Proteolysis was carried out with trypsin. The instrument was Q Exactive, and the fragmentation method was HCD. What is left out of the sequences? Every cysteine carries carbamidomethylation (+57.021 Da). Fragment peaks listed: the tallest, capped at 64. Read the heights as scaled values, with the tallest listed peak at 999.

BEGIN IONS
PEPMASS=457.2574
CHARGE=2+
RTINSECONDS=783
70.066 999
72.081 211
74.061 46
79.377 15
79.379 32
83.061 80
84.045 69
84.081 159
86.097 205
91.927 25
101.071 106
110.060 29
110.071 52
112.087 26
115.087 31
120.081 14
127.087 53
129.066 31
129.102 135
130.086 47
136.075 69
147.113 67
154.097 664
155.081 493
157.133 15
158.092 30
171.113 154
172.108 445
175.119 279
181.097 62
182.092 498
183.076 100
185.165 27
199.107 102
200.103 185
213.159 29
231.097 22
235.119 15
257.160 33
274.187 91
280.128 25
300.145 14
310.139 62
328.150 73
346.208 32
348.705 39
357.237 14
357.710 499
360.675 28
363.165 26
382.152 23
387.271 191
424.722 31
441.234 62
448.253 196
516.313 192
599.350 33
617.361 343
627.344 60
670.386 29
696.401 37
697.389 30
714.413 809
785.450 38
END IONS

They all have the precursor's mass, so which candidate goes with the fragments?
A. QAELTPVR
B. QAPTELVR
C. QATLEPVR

B

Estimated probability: 99%
Peak labels:
- P immonium, 70.07
- V immonium, 72.08
- T immonium, 74.06
- E-18 immonium, 84.05
- L/I immonium, 86.10
- a1, 101.07
- R-17 immonium, 112.09
- y1-17, 158.09
- int PT-28, 171.11
- a2, 172.11
- y1, 175.12
- int PT-18, 181.10
- b2-18, 182.09
- b2-17, 183.08
- int LV-28, 185.17
- int PT, 199.11
- b2, 200.10
- int LV, 213.16
- int TE, 231.10
- y2-17, 257.16
- y2, 274.19
- b3-17, 280.13
- int PTE-18, 310.14
- int PTE, 328.15
- y6-18(2+), 348.71
- y6(2+), 357.71
- y3, 387.27
- int PTEL, 441.23
- precursor-18(2+), 448.25
- y4, 516.31
- y5-18, 599.35
- y5, 617.36
- y6-18, 696.40
- y6-17, 697.39
- y6, 714.41
- y7, 785.45